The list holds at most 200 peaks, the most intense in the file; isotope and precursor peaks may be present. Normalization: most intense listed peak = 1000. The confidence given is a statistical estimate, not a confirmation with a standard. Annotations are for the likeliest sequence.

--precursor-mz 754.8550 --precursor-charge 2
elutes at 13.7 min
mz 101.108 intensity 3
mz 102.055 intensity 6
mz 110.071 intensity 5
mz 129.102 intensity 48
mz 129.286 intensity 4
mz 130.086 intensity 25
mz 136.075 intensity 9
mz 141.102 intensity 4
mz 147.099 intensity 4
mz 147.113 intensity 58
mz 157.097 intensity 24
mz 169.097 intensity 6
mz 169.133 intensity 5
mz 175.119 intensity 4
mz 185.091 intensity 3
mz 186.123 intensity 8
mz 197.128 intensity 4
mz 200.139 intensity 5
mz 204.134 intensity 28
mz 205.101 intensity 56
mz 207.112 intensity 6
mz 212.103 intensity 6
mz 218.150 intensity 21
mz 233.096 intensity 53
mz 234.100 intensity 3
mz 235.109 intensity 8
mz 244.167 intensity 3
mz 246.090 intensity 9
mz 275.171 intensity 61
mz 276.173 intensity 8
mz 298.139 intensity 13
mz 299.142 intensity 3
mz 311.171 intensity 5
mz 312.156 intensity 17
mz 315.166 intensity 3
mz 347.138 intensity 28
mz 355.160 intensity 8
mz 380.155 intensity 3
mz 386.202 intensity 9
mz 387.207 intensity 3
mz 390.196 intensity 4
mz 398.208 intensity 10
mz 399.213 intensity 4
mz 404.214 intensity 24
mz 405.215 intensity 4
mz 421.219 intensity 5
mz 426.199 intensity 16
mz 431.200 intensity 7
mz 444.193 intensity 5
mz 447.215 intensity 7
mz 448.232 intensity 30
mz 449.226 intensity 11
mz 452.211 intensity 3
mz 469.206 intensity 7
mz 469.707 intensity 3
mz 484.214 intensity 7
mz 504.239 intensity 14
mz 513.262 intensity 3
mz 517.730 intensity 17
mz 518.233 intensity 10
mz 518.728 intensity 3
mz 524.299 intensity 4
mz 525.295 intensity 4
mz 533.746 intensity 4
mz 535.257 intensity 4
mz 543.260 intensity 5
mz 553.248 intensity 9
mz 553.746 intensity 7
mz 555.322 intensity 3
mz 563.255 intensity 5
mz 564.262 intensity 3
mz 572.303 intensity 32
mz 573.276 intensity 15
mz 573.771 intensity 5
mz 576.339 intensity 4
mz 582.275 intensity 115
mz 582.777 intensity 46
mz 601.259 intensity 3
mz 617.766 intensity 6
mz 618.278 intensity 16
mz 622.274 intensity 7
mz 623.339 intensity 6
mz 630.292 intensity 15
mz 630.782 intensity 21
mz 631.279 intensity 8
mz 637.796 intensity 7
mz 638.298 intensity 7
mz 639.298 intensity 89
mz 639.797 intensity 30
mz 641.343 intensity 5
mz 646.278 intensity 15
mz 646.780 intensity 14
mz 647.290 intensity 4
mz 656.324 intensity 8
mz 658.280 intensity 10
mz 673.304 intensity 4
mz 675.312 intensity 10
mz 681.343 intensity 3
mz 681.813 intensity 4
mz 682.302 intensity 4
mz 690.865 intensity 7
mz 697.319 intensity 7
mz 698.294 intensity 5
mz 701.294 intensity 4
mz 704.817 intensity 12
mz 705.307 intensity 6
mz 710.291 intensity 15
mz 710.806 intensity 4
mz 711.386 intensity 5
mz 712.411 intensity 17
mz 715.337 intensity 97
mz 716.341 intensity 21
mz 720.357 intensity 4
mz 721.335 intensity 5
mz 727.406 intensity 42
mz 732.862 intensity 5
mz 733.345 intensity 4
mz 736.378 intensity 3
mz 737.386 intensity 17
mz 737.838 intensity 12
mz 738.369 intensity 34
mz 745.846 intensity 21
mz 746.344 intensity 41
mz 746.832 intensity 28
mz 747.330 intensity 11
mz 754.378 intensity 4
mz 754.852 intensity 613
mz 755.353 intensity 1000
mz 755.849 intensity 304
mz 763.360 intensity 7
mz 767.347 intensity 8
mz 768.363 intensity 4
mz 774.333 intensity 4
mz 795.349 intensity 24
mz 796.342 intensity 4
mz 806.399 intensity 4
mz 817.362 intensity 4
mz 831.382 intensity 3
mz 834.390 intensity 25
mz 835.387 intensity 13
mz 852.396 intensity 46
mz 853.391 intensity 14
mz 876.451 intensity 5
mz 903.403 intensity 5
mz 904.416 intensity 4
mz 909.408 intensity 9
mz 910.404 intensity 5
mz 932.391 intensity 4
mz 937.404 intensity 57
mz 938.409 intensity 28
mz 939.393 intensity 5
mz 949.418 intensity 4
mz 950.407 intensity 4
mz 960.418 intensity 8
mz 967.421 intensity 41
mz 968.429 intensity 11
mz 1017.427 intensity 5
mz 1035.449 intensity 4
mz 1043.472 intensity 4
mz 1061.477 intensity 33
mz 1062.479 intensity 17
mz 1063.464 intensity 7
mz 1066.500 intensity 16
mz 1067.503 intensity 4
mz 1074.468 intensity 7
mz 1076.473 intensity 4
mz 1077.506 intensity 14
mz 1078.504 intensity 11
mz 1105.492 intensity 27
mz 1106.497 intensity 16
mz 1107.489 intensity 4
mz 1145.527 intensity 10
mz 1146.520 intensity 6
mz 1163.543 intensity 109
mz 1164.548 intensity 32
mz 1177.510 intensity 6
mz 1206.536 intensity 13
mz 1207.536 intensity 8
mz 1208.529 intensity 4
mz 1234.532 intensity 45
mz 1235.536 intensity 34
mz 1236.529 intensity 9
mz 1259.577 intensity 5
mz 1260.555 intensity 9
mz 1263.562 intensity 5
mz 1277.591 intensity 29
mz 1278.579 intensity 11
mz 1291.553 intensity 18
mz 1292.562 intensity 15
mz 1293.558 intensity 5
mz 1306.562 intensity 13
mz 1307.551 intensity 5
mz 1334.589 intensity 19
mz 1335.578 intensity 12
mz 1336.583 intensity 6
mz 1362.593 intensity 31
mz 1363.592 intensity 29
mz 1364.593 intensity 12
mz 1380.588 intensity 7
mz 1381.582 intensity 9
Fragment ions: 147.11 y1 +K; 218.15 y2 +A; 275.17 y3 +G; 404.21 y4 +E; 572.30 y6 +PA; 675.31 y7 +C; 746.34 y8 +A; 1061.48 y11 +PSM; 637.80 y13++ +GR; 235.11 b2 +YA; 448.23 b4 +GR; 763.36 b7 +PSM; 834.39 b8 +A; 937.40 b9 +C; 469.21 b9++; 517.73 b10++ +P; 1105.49 b11 +A; 553.25 b11++; 1234.53 b12 +E; 617.77 b12++; 1291.55 b13 +G; 646.28 b13++; 1362.59 b14 +A; 129.10 y1-H2O; 130.09 y1-NH3; 200.14 y2-H2O; 386.20 y4-H2O; 658.28 y7-NH3; 1043.47 y11-H2O; 431.20 b4-NH3; 817.36 b8-NH3; 1017.43 b10-NH3; 207.11 a2; 806.40 a8; 909.41 a9; 1206.54 a12; 1263.56 a13; 1334.59 a14; 745.85 prec-H2O++; 754.85 prec++; 298.14 int(PAE); 355.16 int(PAEG); 426.20 int(PAEGA); 101.11 imm K; 102.06 imm E; 136.08 imm Y; 276.17 y3 isotope; 299.14 int(PAE) isotope; 387.21 y4-H2O isotope; 405.22 y4 isotope; 469.71 b9++ isotope; 518.23 b10++ isotope; 553.75 b11++ isotope; 638.30 y13++ isotope; 646.78 b13++ isotope; 755.35 prec++ isotope; 755.85 prec++ 2nd isotope; 835.39 b8 isotope; 910.40 a9 isotope; 938.41 b9 isotope; 1062.48 y11 isotope; 1106.50 b11 isotope; 1207.54 a12 isotope; 1208.53 a12 2nd isotope; 1235.54 b12 isotope; 1236.53 b12 2nd isotope; 1292.56 b13 isotope; 1293.56 b13 2nd isotope; 1363.59 b14 isotope; 1364.59 b14 2nd isotope
Ranking:
* YAGRPSMACPAEGAK (near certain, 99%)
Chemical formula: C63H101N19O20S2; Calculated mass: 1507.6912 Da; Share of listed intensity explained: 64%; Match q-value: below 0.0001; Protein: oxoglutarate dehydrogenase (succinyl-transferring) (Amuc_1693, B2UM67); Protein positions: 886-900; Order not shown by the fragments: Y1-A2, G3-R4, P5-M7

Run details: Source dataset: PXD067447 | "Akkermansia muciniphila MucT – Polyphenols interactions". The sample material stems from Akkermansia muciniphila ATCC BAA-835. Recorded for this sample: strain: MucT (ATCC BAA-835); material: cells; medium: basal medium; treatment: vehicle control; time: 21 h. The protein sample was treated with trypsin for digestion. How were the spectra acquired? On Orbitrap Exploris 480, using HCD.